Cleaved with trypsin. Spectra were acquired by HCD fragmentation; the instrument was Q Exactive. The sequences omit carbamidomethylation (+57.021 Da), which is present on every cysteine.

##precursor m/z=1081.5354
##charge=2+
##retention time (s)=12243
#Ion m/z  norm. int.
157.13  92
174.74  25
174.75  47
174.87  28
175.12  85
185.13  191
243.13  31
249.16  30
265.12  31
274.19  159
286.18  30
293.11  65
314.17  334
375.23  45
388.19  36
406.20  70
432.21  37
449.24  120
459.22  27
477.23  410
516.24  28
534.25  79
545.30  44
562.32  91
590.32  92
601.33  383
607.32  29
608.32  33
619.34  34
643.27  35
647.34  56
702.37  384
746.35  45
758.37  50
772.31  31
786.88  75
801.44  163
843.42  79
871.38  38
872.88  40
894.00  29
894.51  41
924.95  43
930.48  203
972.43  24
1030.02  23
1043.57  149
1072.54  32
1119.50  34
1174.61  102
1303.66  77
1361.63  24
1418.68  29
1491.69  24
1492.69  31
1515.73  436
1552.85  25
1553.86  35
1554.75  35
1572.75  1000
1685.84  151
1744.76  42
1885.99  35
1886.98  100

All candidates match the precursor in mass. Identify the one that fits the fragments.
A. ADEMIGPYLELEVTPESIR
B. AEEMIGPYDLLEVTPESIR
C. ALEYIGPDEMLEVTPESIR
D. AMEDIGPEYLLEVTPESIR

Final answer: C, ALEYIGPDEMLEVTPESIR. Matched fragment ions of the b and y series: 9 for A, 9 for B, 24 for C and 9 for D.

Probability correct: 0.99
What each peak is: a2 (157.13) | y1 (175.12) | b2 (185.13) | int(LE) (243.13) | int(EY-CO) (265.12) | a3 (286.18) | int(EY) (293.11) | b3 (314.17) | y3 (375.23) | int(LEY-H2O) (388.19) | int(LEY) (406.20) | a4 (449.24) | b4-H2O (459.22) | b4 (477.23) | a5 (562.32) | b5 (590.32) | y5 (601.33) | a6 (619.34) | b6 (647.34) | y6 (702.37) | y13++ (758.37) | y14++ (786.88) | y7 (801.44) | y15++ (843.42) | y16++ (924.95) | y8 (930.48) | y9 (1043.57) | precursor-H2O++ (1072.54) | b10 (1119.50) | y10 (1174.61) | y11 (1303.66) | b12 (1361.63) | y12 (1418.68) | y13 (1515.73) | y14-H2O (1554.75) | y14 (1572.75) | y15 (1685.84)